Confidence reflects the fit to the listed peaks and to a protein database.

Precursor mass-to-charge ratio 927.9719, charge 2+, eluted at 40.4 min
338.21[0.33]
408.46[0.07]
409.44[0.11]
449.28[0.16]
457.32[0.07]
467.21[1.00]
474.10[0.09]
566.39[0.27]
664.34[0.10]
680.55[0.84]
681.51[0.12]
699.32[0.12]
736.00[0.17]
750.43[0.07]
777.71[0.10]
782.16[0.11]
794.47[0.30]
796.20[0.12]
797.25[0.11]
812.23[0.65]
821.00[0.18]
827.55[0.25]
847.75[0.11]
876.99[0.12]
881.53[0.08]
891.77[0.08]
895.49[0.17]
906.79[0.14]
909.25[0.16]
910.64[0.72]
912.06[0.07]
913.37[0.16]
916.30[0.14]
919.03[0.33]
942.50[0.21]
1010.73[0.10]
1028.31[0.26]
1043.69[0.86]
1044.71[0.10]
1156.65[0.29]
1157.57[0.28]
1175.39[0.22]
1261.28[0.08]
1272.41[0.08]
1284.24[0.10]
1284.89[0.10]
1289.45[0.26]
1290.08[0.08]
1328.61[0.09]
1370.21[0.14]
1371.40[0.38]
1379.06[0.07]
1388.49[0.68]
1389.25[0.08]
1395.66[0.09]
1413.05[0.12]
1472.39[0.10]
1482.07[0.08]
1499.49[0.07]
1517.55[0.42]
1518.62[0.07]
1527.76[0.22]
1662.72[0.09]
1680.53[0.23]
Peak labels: y2 at 338.21, y3 at 467.21, y4 at 566.39, y5 at 680.55, y6 at 827.55, y7 at 942.50, y8 at 1043.69, y9 at 1156.65, y12 at 1527.76, y13^2 at 821.00, b6 at 699.32, b8 at 913.37, b9 at 1028.31, b10 at 1175.39, b11 at 1289.45, b12 at 1388.49, b13 at 1517.55, y3-H2O at 449.28, y11-NH3 at 1395.66, b7-H2O at 794.47, b8-H2O at 895.49, b14-H2O at 1662.72, b7 or y13-H2O^2 at 812.23, prec-H2O^2 at 919.03, y8 M+1 at 1044.71, b13 M+1 at 1518.62
Candidates:
#1 TIIDQQLTDFNVEYR	99%
PTMs: none
Formula: C82H127N21O28
Mass error: +7.2 ppm
Share of listed intensity explained: 63%
Bonds covered: 10 of 14

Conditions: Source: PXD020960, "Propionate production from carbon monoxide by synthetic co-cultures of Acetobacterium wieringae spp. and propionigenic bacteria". The study's record names Acetobacterium wieringae and Anaerotignum neopropionicum DSM 3847. The sample: strain: Acetobacterium wieringae strain JM + Anaerotignum neopropionicum DSM 3847; material: cell pellet; treatment: carbon monoxide with 20 mM acetate; medium: basal medium with 1 mM formate, 0.1 g/L yeast extract, 20 mM acetate, CO/N2/CO2 (50:30:20) headspace; time: day 15; extract: SDS lysate, in-gel trypsin digest; fraction: gel slice 3. Proteins were proteolysed with trypsin. Data were collected with CID fragmentation on LTQ Orbitrap. Fragment m/z values are accurate only to about 0.5.